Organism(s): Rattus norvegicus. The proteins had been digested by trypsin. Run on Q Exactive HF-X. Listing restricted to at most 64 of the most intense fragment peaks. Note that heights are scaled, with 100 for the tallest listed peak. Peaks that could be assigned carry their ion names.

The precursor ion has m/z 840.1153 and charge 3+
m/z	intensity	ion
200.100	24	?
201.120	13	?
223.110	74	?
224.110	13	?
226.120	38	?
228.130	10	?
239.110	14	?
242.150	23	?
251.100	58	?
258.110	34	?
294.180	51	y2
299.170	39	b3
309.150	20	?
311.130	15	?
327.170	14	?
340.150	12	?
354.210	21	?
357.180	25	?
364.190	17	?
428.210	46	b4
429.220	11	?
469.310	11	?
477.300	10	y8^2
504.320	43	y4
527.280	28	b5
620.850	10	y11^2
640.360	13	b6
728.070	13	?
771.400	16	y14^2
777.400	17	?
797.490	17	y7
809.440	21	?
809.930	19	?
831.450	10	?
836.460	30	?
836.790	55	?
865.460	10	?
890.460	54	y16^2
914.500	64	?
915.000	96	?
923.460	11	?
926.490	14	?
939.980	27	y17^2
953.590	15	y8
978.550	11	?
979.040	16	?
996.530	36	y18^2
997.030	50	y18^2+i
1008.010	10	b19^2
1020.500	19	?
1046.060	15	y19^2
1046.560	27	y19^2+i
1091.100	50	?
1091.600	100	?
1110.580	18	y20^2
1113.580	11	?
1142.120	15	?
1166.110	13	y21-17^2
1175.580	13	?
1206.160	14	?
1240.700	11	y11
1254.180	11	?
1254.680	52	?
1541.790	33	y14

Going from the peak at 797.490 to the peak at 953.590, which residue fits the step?
The two peaks differ by 156.100; this matches arginine (R), residue mass 156.101.

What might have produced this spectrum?
  AVQEVLVTHGEDTADRPPVPIFK (0.99)

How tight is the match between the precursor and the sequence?
The deviation from the calculated m/z of 840.1149 is +0.5 ppm.

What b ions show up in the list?
b3, b4, b5, b6 and b19.